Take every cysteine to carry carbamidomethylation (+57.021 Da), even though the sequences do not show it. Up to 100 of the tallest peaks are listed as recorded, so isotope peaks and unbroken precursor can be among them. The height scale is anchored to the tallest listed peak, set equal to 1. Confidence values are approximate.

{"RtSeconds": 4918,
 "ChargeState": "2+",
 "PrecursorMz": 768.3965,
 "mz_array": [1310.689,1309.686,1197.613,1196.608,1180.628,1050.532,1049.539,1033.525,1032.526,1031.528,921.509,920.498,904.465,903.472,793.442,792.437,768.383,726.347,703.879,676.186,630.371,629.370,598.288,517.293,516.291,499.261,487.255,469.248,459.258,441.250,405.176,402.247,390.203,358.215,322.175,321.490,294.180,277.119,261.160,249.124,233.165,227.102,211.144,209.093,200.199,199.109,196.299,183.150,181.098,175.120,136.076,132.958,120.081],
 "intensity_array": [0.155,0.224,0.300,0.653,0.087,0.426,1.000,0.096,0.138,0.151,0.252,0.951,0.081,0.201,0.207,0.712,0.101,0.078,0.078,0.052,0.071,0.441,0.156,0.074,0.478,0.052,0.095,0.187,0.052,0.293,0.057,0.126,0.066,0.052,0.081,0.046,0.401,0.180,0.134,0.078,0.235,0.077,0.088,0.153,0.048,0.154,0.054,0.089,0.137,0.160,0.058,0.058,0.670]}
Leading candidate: EPLFEQYINNLR
Assignment confidence: 99%
Other possibilities: none close
PTMs: none
Error: +0.3 ppm
Share of listed intensity explained: 84%
Backbone bonds with an ion: 10 of 11
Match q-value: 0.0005
Peptide ends: one end was not made by the enzyme
Residues the ladder does not order: N10-L11
Fragment assignments:
1049.54  y8
920.50  y7
792.44  y6
120.08  Imm-F
1196.61  y9
516.29  y4
629.37  y5
1197.61  y9 isotope
921.51  y7 isotope
233.17  int(LF-CO)
1309.69  y10
793.44  y6 isotope
903.47  y7-NH3
469.25  b4-H2O
277.12  int(FE)
175.12  y1
598.29  b5-H2O
1310.69  y10 isotope
199.11  a2
209.09  b2-H2O
1031.53  y8-H2O
1032.53  y8-H2O isotope
261.16  int(LF)
402.25  y3
1033.53  y8-H2O 2nd isotope
487.26  b4
183.15  int(PL-CO)
211.14  int(PL)
322.18  b3-H2O
249.12  int(FE-CO)
703.88  y11²⁺
726.35  b6-H2O
227.10  b2
517.29  y4 isotope
630.37  y5 isotope
390.20  int(LFE)
136.08  Imm-Y
405.18  int(FEQ)
499.26  y4-NH3
358.22  int(PLF)
459.26  a4

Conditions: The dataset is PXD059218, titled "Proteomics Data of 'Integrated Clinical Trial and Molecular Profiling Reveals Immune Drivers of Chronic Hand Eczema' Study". The sample is from Homo sapiens. Sample conditions: material: skin. Digestion: trypsin. Instrument: Orbitrap Exploris 480 (fragmentation by HCD).